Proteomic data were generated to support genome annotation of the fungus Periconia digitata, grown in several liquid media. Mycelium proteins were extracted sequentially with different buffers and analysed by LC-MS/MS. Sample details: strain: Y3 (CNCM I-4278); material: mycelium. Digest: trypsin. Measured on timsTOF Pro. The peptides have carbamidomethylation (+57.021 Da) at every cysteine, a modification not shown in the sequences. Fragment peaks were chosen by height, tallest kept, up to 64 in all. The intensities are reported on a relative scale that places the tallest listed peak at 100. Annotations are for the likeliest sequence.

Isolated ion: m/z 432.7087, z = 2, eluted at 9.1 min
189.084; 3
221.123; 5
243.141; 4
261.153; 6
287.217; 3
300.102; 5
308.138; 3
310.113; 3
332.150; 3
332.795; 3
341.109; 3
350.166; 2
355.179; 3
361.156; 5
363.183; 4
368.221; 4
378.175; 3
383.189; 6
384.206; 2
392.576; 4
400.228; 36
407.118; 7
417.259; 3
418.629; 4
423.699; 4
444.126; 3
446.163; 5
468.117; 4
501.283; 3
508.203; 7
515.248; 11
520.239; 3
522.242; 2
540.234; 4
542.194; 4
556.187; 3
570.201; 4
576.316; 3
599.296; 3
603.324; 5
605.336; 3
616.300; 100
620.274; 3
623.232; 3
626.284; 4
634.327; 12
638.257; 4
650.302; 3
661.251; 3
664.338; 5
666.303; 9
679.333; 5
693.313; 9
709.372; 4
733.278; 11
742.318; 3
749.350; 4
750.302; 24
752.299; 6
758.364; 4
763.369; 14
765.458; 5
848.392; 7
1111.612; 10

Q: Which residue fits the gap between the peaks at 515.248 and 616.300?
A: Between the peaks lies a gap of 101.052, matching threonine (T), for which the residue mass is 101.048.

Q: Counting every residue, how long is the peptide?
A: 7 amino acid residues.

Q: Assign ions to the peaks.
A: 221.123: a2, 350.166: b3, 400.228: y3, 423.699: precursor-H2O^2, 515.248: y4, 616.300: y5, 763.369: y6

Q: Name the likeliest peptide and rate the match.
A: TFTDPQR
Estimated confidence: very likely

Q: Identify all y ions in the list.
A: y3, y4, y5 and y6.

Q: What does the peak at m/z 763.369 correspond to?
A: m/z 763.369 is identified as y6, representing the last 6 residues (FTDPQR), charge 1+.